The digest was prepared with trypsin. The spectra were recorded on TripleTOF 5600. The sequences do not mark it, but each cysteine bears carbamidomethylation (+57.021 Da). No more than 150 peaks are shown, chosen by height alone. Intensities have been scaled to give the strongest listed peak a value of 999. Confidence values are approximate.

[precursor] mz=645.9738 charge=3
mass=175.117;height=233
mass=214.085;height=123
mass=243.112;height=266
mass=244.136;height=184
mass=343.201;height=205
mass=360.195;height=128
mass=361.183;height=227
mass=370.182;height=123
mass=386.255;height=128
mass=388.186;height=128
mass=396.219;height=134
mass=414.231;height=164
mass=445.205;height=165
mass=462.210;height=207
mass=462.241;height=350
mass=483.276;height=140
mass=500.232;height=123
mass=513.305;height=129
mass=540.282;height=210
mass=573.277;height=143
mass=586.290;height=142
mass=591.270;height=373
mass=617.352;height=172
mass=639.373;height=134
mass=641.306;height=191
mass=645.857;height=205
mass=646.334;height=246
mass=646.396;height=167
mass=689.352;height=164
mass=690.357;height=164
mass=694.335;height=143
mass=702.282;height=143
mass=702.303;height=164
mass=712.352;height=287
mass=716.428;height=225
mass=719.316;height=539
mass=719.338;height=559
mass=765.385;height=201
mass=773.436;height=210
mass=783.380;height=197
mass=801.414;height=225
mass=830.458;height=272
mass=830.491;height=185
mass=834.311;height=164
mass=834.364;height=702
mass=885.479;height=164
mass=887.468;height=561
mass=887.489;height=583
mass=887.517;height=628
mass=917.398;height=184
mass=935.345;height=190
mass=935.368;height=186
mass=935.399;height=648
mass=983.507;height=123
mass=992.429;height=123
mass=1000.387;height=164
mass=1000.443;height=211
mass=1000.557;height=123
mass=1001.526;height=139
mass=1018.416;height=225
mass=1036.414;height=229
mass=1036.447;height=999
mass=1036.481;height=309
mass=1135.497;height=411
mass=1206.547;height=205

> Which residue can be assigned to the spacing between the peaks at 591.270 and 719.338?
The match is glutamine (Q): gap 128.068, residue mass 128.059.

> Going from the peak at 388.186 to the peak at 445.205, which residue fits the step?
Between the peaks lies a gap of 57.019, matching glycine (G), for which the residue mass is 57.021.

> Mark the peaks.
y1: 175.12
y3: 361.18
y5: 591.27
y6: 719.34
y7: 834.36
y8: 935.40
y9: 1036.45
y11: 1206.55
b5: 388.19
b6: 445.21
b10: 801.41
b12: 1001.53
y6-NH3: 702.30
y8-H2O: 917.40
b3-H2O: 214.09
b7-H2O: 540.28
b9-H2O: 712.35
b12-H2O: 983.51

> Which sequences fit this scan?
1. GSSGVGLTAAVTTDQETGER 0.99

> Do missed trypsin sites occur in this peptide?
No site was missed.

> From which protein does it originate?
DNA replication licensing factor MCM3 (MCM3, P25205), residues 372 to 391.

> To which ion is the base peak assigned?
m/z 1036.447 is assigned as y9, that is, the last 9 residues (TTDQETGER), charge 1+.